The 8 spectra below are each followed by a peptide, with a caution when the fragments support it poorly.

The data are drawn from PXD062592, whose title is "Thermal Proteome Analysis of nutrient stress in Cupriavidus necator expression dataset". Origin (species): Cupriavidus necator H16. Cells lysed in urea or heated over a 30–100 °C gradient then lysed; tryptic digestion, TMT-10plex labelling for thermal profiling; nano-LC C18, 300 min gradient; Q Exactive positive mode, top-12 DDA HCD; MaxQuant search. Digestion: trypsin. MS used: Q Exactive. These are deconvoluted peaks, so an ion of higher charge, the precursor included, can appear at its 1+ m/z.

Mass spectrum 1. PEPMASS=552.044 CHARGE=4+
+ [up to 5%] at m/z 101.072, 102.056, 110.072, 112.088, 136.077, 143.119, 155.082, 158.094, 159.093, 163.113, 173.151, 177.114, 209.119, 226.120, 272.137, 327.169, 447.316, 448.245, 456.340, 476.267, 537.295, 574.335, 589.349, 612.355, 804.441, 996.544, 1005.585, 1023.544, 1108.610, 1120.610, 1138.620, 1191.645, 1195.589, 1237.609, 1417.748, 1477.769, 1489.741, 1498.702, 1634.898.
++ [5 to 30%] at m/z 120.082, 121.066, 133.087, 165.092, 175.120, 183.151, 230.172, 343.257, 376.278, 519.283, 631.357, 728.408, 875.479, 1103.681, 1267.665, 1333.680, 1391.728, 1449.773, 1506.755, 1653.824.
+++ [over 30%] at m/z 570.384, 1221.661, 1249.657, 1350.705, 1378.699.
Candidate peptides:
1) (+229.16)-MSALLAGLPQEVPGATINR and a calcium ion in place of two protons (+37.947 Da), position not fixed by the fragments (confidence 20%)
2) (+229.16)-MSALLAGLPQEVPGATLNR + a calcium ion in place of two protons (+37.947 Da) (site open) (confidence 20%)
The I/L forms fit the peaks equally well.
Annotation, assuming the first:
  1350.71 a11
  1378.70 b11
  728.41 y7
  631.36 y6
  230.17 tag ion
  175.12 y1
  1449.77 a12
  519.28 b3
  574.34 y5
  272.14 y2-NH3
  112.09 immonium R-NH3
  158.09 y1-NH3
  226.12 int(PGA)
  101.07 immonium Q
  1477.77 b12
  448.25 b2
  327.17 int(PGAT)

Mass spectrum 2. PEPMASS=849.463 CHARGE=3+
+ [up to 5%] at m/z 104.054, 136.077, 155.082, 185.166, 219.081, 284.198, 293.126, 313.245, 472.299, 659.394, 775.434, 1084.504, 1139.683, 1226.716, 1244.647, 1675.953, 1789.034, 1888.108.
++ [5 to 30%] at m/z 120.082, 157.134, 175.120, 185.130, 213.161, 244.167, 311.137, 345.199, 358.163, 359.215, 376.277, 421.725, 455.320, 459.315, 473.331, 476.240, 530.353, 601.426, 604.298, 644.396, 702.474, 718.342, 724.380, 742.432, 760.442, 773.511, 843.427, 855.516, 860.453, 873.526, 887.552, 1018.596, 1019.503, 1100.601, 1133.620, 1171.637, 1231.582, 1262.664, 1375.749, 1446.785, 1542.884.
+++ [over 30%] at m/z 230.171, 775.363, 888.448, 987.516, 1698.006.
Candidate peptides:
1) DMQNGIVLAIEDMNATK(+229.16)PK(+229.16) (confidence 65%)
Annotation:
  230.17 tag ion
  473.33 y2
  455.32 y2-H2O
  376.28 y1
  1888.11 y13
  1675.95 y11
  1789.03 y12
  104.05 immonium M
  219.08 a2

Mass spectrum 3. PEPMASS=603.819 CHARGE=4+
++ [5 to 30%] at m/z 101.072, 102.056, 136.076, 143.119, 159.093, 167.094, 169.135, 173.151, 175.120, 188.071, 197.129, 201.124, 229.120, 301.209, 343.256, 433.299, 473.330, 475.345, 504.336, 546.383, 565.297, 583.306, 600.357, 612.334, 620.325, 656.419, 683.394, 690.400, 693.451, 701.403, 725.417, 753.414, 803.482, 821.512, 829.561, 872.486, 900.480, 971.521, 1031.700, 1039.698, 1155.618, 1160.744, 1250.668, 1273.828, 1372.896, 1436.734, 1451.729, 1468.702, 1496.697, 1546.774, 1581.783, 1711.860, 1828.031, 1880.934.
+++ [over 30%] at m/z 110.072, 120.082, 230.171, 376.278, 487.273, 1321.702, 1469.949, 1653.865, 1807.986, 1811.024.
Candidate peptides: no reliable match

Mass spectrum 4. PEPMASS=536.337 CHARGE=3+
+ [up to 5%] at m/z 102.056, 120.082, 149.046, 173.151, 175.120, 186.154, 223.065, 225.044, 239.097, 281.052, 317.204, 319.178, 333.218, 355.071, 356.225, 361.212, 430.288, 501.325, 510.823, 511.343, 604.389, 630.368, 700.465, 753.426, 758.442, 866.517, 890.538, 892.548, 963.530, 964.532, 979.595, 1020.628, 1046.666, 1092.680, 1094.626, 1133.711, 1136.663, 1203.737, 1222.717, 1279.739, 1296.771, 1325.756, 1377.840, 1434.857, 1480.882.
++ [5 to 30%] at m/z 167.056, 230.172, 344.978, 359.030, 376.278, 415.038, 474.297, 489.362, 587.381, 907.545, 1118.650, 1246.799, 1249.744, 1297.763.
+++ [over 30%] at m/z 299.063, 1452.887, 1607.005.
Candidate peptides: unassigned

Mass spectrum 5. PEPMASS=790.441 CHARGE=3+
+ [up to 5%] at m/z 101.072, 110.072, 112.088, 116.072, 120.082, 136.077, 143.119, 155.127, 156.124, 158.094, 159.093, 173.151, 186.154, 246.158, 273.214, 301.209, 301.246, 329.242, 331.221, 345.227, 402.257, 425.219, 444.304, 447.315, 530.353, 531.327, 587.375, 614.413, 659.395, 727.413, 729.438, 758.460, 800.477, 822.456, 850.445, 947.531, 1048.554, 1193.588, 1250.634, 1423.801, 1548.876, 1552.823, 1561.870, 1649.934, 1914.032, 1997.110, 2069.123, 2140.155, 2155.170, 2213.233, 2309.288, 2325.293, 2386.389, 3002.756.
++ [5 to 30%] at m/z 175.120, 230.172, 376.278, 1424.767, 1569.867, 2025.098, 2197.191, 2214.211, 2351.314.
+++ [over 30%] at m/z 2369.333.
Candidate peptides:
1) (+229.16)-ATLVADK(+229.16)NEQVVFEVAR plus a sodium ion in place of a proton (+21.982 Da), site not determined (confidence 90%)
Annotation:
  2369.33 p
  230.17 tag ion
  175.12 y1
  1569.87 y11
  800.48 b6
  301.21 b1
  345.23 y3
  120.08 immonium F
  273.21 a1
  2069.12 y16
  614.41 b4
  112.09 immonium R-NH3
  158.09 y1-NH3
  947.53 y8
  1649.93 b11
  402.26 b2
  246.16 y2
  101.07 immonium Q

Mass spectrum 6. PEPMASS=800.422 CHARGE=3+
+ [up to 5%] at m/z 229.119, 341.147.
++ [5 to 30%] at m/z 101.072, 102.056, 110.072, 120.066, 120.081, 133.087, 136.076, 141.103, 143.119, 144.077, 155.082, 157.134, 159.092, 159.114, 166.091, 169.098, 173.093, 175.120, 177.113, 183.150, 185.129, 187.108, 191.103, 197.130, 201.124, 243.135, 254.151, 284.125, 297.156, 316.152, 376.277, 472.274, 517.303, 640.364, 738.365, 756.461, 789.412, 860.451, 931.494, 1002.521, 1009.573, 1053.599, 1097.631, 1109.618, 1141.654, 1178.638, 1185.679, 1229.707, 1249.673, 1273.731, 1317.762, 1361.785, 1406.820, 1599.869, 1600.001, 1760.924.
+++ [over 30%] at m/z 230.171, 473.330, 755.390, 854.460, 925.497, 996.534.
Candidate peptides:
1) (+229.16)-QNPADVAALSALEIDGVSVEAT (confidence 90%)
Annotation:
  755.39 b5
  854.46 b6
  925.50 b7
  996.53 b8
  230.17 tag ion
  472.27 b2
  284.13 int(PAD)
  640.36 b4
  1178.64 b10-H2O
  120.07 y1
  187.11 int(VS)
  173.09 y2-H2O
  101.07 immonium Q
  169.10 int(PA)
  1249.67 b11-H2O
  159.11 int(VS-CO)
  102.06 y1-H2O
  738.37 b5-NH3
  243.14 int(LE)
  1109.62 b9
  141.10 int(PA-CO)
  157.13 int(AL-CO)
  316.15 int(SVE)
  201.12 int(LS)
  185.13 int(AL)
  191.10 y2
  229.12 int(ID)

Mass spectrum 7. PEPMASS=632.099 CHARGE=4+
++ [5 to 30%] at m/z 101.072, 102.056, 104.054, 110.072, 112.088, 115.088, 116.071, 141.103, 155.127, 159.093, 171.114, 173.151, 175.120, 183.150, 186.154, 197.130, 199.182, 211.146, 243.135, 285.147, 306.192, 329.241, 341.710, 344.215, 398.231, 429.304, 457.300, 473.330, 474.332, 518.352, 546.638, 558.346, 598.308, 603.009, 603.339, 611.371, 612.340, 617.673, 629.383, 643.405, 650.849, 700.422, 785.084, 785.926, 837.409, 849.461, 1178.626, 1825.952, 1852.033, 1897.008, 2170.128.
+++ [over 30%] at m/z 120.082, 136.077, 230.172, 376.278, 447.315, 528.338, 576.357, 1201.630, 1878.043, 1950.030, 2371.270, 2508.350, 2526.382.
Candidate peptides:
1) (+229.16)-NLATAQQLLLAPYGLDEAK(+229.16) and a calcium ion in place of two protons (+37.947 Da), position not fixed by the fragments (confidence 90%)
Annotation:
  230.17 tag ion
  376.28 y1
  1950.03 b16
  136.08 immonium Y
  447.32 y2
  576.36 y3
  528.34 b3
  457.30 b2
  344.22 b1
  629.38 b4
  101.07 immonium Q
  700.42 b5
  102.06 immonium E
  558.35 y3-H2O
  1897.01 y15
  611.37 b4-H2O
  429.30 a2
  1825.95 y14
  849.46 y13^2+

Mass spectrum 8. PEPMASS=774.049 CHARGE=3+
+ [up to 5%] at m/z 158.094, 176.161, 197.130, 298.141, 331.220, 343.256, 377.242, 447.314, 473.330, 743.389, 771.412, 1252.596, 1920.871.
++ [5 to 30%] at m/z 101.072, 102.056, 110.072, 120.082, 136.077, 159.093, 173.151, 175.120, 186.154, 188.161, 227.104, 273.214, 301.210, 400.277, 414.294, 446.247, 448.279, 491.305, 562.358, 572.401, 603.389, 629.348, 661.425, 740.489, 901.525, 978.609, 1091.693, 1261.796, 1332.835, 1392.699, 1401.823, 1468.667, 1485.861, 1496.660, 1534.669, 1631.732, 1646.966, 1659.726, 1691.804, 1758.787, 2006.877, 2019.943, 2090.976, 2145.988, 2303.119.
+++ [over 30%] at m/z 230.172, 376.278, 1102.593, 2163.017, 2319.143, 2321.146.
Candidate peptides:
1) (+229.16)-AVNDNWGNGTSEYVWK(+229.16) with a sodium ion in place of a proton (+21.982 Da); the site is not settled (confidence 90%)
Annotation:
  230.17 tag ion
  376.28 y1
  1691.80 y12
  301.21 b1
  629.35 b4
  562.36 y2
  136.08 immonium Y
  159.09 immonium W
  1496.66 b12
  273.21 a1
  400.28 b2
  1468.67 a12
  1659.73 b13
  661.43 y3
  2019.94 y15
  1631.73 a13
  1758.79 b14
  331.22 y3^2+
  743.39 b5
  1920.87 y14